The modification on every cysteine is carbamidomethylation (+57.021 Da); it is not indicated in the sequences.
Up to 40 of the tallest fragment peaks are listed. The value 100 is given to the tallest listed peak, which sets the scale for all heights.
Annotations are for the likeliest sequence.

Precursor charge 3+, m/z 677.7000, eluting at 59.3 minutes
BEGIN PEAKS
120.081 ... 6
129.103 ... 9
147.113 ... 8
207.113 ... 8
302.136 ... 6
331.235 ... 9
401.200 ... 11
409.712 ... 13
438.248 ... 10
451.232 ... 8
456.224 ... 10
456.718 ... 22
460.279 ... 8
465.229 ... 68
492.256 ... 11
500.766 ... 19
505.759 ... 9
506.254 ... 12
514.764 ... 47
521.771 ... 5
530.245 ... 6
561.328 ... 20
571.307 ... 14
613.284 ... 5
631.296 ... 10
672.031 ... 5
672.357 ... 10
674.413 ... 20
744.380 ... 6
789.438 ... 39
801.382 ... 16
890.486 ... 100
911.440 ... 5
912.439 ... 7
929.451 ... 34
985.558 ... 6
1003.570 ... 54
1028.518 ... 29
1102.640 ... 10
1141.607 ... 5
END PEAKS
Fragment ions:
120.081 → imm F
129.103 → y1-H2O
147.113 → y1
302.136 → TEA internal
331.235 → y3
401.200 → b7++
438.248 → b4
456.224 → b8-H2O++
456.718 → b8-NH3++
460.279 → y4
465.229 → b8++
505.759 → b9-H2O++
506.254 → b9-NH3++
514.764 → b9++
561.328 → y5
571.307 → b10++
672.031 → p-NH3+++
674.413 → y6
789.438 → y7
890.486 → y8
911.440 → b8-H2O
929.451 → b8
985.558 → y9-H2O
1003.570 → y9
1028.518 → b9
1102.640 → y10
1141.607 → b10
Rank 1: KTAHSFEQVLTDITEAIK [0.99]
Modifications: none
Formula: C90H147N23O30
Monoisotopic mass: 2030.0684 Da
Mass error: +4.8 ppm
Intensity explained: 82%
Cleavages seen: 11 of 17
Order not shown by the fragments: K1-H4, S5-E7, A16-I17

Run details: Derived from Homo sapiens. Enzyme: trypsin. The peptide ions were fragmented by HCD.